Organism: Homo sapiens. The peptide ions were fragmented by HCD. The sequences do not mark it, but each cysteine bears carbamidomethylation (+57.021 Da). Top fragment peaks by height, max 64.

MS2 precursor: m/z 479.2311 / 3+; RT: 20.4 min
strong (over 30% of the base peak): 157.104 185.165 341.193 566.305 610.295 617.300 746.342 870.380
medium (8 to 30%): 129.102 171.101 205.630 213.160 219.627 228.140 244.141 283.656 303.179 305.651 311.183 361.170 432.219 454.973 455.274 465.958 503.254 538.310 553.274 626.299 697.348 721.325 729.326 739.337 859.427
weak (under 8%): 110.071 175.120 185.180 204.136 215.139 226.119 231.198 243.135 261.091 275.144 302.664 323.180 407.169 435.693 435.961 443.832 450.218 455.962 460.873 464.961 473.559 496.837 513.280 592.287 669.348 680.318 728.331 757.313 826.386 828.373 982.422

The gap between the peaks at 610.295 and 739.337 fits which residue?
Subtraction gives 129.042, which matches the residue mass of glutamate (E) (129.043).

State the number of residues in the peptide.
It contains 13 residues.

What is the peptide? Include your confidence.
{"RSPPQMEGPDHGK": "99%"}

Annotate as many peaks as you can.
204.14 is y2 +GK | 553.27 is y5 +PDH | 610.30 is y6 +G | 305.65 is y6++ | 739.34 is y7 +E | 870.38 is y8 +M | 435.69 is y8++ | 244.14 is b2 +RS | 341.19 is b3 +P | 171.10 is b3++ | 219.63 is b4++ +P | 566.31 is b5 +Q | 283.66 is b5++ | 697.35 is b6 +M | 826.39 is b7 +E | 129.10 is y1-H2O | 592.29 is y6-H2O | 721.33 is y7-H2O | 361.17 is y7-H2O++ | 323.18 is b3-H2O | 275.14 is b5-NH3++ | 680.32 is b6-NH3 | 538.31 is a5 | 669.35 is a6 | 473.56 is parent-NH3+++ | 226.12 is int. PQ | 261.09 is int. ME | 407.17 is int. GPDH | 110.07 is immonium H